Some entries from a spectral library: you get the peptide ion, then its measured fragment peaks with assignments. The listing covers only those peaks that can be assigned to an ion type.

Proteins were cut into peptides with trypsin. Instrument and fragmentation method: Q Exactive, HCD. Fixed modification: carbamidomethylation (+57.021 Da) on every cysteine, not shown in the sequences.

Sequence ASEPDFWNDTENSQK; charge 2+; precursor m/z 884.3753
1480.633 / 0.489 [y12]
1463.608 / 0.104 [y12-NH3]
1383.580 / 0.292 [y11]
1268.554 / 0.424 [y10]
1251.526 / 0.061 [y10-NH3]
1121.486 / 0.810 [y9]
1104.462 / 0.126 [y9-NH3]
1103.474 / 0.064 [y9-H2O]
935.406 / 1.000 [y8]
918.381 / 0.180 [y8-NH3]
917.396 / 0.076 [y8-H2O]
821.362 / 0.395 [y7]
775.302 / 0.123 [internal-PDFWND]
740.820 / 0.541 [y12²⁺]
732.309 / 0.147 [y12-NH3²⁺]
731.814 / 0.077 [y12-H2O²⁺]
706.336 / 0.466 [y6]
660.278 / 0.089 [internal-PDFWN]
647.268 / 0.053 [b6]
605.289 / 0.182 [y5]
546.236 / 0.141 [internal-PDFW]
476.246 / 0.383 [y4]
459.218 / 0.058 [y4-NH3]
362.203 / 0.258 [y3]
360.155 / 0.610 [internal-PDF]
334.155 / 0.105 [internal-FW]
306.159 / 0.051 [internal-FW-CO]
301.130 / 0.092 [internal-WN]
288.119 / 0.084 [b3]
275.171 / 0.109 [y2]
270.108 / 0.438 [b3-H2O]
258.145 / 0.137 [y2-NH3]
257.160 / 0.064 [y2-H2O]
227.102 / 0.076 [internal-EP]
217.082 / 0.062 [internal-SE]
213.087 / 0.939 [internal-PD]
209.092 / 0.114 [internal-EP-H2O]
199.071 / 0.210 [internal-SE-H2O]
185.092 / 0.250 [internal-PD-CO]
159.091 / 0.164 [imm W]
159.076 / 0.167 [b2]
147.113 / 0.211 [y1]
141.066 / 0.292 [b2-H2O]
131.081 / 0.082 [a2]
130.086 / 0.148 [y1-NH3]
129.102 / 0.261 [y1-H2O]
Estimated probability: 99%

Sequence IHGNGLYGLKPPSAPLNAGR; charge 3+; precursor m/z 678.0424
1277.730 / 0.036 [y13]
1107.627 / 0.059 [y11]
1053.587 / 0.052 [b10]
979.531 / 1.000 [y10]
962.508 / 0.054 [y10-NH3]
961.519 / 0.033 [y10-H2O]
925.489 / 0.134 [b9]
897.495 / 0.070 [a9]
891.486 / 0.134 [y18²⁺]
882.478 / 0.528 [y9]
812.404 / 0.188 [b8]
795.380 / 0.041 [b8-NH3]
785.424 / 0.195 [y8]
784.409 / 0.053 [a8]
755.383 / 0.069 [b7]
698.394 / 0.082 [y7]
640.346 / 0.040 [y19³⁺]
627.357 / 0.269 [y6]
592.320 / 0.091 [b6]
564.325 / 0.063 [a6]
554.317 / 0.037 [y11²⁺]
490.270 / 0.928 [y10²⁺]
479.236 / 0.098 [b5]
441.743 / 0.227 [y9²⁺]
353.181 / 0.064 [internal-PPSA]
325.186 / 0.043 [internal-PLN]
314.182 / 0.055 [y6²⁺]
308.171 / 0.071 [b3]
256.129 / 0.039 [internal-PSA]
251.150 / 0.383 [b2]
238.118 / 0.046 [internal-PSA-H2O]
229.092 / 0.035 [internal-GNG]
226.155 / 0.047 [internal-KP]
223.155 / 0.102 [a2]
195.087 / 0.043 [internal-HG]
175.119 / 0.060 [y1]
Estimated probability: 99%

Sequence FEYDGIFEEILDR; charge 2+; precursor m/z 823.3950
1498.705 / 0.048 [y12]
1369.664 / 0.432 [y11]
1351.653 / 0.031 [y11-H2O]
1206.599 / 0.396 [y10]
1091.573 / 0.528 [y9]
1034.552 / 0.138 [y8]
921.466 / 1.000 [y7]
774.398 / 0.267 [y6]
645.356 / 0.190 [y5]
612.230 / 0.032 [b5]
516.313 / 0.170 [y4]
440.181 / 0.044 [b3]
406.160 / 0.060 [internal-FEE]
403.230 / 0.123 [y3]
386.204 / 0.040 [y3-NH3]
336.119 / 0.211 [internal-YDG]
318.179 / 0.031 [internal-GIF]
290.145 / 0.096 [y2]
286.139 / 0.076 [internal-DGI]
279.097 / 0.111 [internal-YD]
277.118 / 0.791 [b2]
273.119 / 0.041 [y2-NH3]
251.102 / 0.053 [internal-YD-CO]
249.123 / 0.880 [a2]
175.119 / 0.457 [y1]
136.076 / 0.429 [imm Y]
120.081 / 0.971 [imm F]
Estimated probability: 99%